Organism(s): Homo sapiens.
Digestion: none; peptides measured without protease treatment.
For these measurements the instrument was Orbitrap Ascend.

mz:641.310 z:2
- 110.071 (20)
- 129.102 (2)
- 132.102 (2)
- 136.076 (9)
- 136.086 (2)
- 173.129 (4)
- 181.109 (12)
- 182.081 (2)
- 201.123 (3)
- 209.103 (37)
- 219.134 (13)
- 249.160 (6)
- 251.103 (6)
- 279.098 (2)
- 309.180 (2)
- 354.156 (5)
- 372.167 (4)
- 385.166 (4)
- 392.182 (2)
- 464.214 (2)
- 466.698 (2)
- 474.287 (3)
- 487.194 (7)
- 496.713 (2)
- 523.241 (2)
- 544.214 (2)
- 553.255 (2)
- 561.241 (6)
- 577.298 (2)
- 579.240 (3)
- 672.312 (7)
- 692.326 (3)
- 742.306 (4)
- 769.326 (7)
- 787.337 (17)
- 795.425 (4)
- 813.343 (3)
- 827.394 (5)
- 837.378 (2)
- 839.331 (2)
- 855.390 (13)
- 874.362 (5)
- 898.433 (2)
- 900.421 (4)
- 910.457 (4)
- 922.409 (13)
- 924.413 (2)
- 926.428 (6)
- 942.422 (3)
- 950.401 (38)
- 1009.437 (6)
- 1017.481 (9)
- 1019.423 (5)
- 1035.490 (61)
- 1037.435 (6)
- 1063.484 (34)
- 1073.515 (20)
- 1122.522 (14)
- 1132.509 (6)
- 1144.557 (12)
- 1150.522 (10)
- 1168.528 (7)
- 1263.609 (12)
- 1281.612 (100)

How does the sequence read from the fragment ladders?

The neutral mass calculated from the precursor m/z 641.310 and charge 2+ is 1280.605 Da.

For the y series, read from the C-terminus and start from water plus a proton (19.018):
y1 132.102: +113.084 = L/I
y2 219.134: +87.032 = S
y? 795.425: +576.291 = a gap, left open
y? 910.457: +115.032 = D
y? 1073.515: +163.058 = Y
y? 1144.557: +71.042 = A
From the last y ion to the whole peptide (MH+): 137.06 = H

b ladder as read from the N-terminus, with a proton (1.007) as the base:
b2 209.103: +208.096 = a mass that would fit A + H
b3 372.167: +163.064 = Y
b4 487.194: +115.027 = D
b5 544.214: +57.020 = G
b6 672.312: +128.098 = K
b7 787.337: +115.025 = D
b8 950.401: +163.064 = Y
b9 1063.484: +113.083 = L/I
b10 1150.522: +87.038 = S
Last b -> MH+ - H2O (whole peptide): 113.08 = L/I

It matches HAYDGKDYISL, which is 1280.604 Da by calculation. The ladders do not distinguish L from I.

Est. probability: 0.99
Peak assignments: p = 1281.612; a9 = 1035.490; b8 = 950.401; b2 = 209.103; b9 = 1063.484; y9 = 1073.515; H immonium = 110.071; b7 = 787.337; a10 = 1122.522; a8 = 922.409; y2 = 219.134; a2 = 181.109; y10 = 1144.557; b10 = 1150.522; Y immonium = 136.076; b7-18 = 769.326; b4 = 487.194; b6 = 672.312; YD-28 internal = 251.103; b10-18 = 1132.509; b3-18 = 354.156; y8 = 910.457; b7-18^2 = 385.166; y7 = 795.425; b3 = 372.167; y2-18 = 201.123; YD internal = 279.098; b9-18^2 = 523.241; b5 = 544.214; b8-18^2 = 466.698; y1 = 132.102; DYI internal = 392.182; YDGK internal = 464.214